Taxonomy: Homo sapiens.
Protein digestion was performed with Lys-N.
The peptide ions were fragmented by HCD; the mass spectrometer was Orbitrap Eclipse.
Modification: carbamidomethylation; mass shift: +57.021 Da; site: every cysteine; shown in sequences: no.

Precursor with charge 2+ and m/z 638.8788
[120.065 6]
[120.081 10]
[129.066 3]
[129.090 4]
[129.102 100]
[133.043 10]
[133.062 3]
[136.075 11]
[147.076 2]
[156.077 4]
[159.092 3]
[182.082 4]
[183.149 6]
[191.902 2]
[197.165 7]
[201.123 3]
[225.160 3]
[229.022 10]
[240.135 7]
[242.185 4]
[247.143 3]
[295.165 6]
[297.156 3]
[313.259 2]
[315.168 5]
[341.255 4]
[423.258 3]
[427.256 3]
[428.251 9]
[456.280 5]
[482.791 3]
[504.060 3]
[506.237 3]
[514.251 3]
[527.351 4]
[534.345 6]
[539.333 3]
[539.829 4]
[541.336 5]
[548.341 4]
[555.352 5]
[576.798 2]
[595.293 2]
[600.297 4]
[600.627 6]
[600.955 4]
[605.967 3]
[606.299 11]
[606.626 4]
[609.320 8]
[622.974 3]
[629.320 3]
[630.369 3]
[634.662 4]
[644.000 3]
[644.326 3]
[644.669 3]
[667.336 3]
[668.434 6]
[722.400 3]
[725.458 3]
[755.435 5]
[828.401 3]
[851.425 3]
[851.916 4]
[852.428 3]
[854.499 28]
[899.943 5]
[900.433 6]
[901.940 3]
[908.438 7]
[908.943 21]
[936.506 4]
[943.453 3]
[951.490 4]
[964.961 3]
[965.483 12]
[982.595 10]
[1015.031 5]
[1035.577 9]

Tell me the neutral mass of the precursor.
The calculation (m/z − 1.00728) × 2 returns 1275.743 Da.

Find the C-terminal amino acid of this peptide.
That is tyrosine (Y).

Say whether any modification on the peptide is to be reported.
The answer is no.

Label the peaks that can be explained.
854.499: b8, 136.075: immonium Y, 982.595: b9, 1035.577: y9, 428.251: internal IGEK, 609.320: y5, 295.165: y2, 668.434: b6, 555.352: b5, 315.168: internal GEK, 456.280: b4, 936.506: y8, 242.185: b2, 182.082: y1, 548.341: b10(2+), 527.351: a5, 341.255: b3, 539.829: b10-NH3(2+), 539.333: b10-H2O(2+), 722.400: y6, 630.369: parent-NH3(2+), 427.256: internal IVDV, 297.156: internal GEK-H2O, 725.458: b7, 225.160: b2-NH3, 423.258: y3, 482.791: b9-H2O(2+), 313.259: a3

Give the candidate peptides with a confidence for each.
KIVDVIGEKIY, almost certain, 99%

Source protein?
cAMP-dependent protein kinase type II-alpha regulatory subunit (PRKAR2A, P13861), residues 272 to 282.